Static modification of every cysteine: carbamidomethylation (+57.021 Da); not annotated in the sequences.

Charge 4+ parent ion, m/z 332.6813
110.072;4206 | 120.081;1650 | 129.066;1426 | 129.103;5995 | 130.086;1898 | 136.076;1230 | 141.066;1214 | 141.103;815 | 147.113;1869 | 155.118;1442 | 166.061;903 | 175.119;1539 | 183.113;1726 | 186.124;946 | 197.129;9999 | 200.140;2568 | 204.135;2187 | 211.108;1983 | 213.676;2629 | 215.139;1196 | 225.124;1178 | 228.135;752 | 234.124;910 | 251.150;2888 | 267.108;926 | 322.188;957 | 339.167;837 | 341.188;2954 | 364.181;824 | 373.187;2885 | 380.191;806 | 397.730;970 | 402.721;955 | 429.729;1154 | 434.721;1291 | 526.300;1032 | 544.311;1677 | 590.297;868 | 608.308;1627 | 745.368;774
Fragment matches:
imm H: 110.072
y1-H2O: 129.103
y1-NH3: 130.086
y1: 147.113
y2-H2O: 186.124
y2: 204.135
a2: 215.139
b2-H2O: 225.124
b3-H2O: 339.167
y6-CH4SO++: 341.188
y6-H2O++: 364.181
y6++: 373.187
LHE internal: 380.191
y7-CH4SO++: 397.730
y7++: 429.729
y5-CH4SO: 544.311
y5-H2O: 590.297
y5: 608.308
y6: 745.368
Interpretation: ELNILHEM(+15.99)KGK (prob. 99%)
Mods: oxidation on M8
Chemical formula: C57H98N16O18S
Theoretical neutral mass: 1326.6966 Da
Matched intensity: 47%
Bond coverage: 5 of 10
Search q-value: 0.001
Species: Homo sapiens
Order not fixed by the main ion series: E1-I4, E7-K9

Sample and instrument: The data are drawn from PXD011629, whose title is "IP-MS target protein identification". Sample details: material: SDS-PAGE gel band of immunoprecipitate; treatment: immunoprecipitation with monoclonal antibody; extract: antibody pull-down, in-gel digest. Cleavage enzyme: trypsin. Ion dissociation was performed by HCD.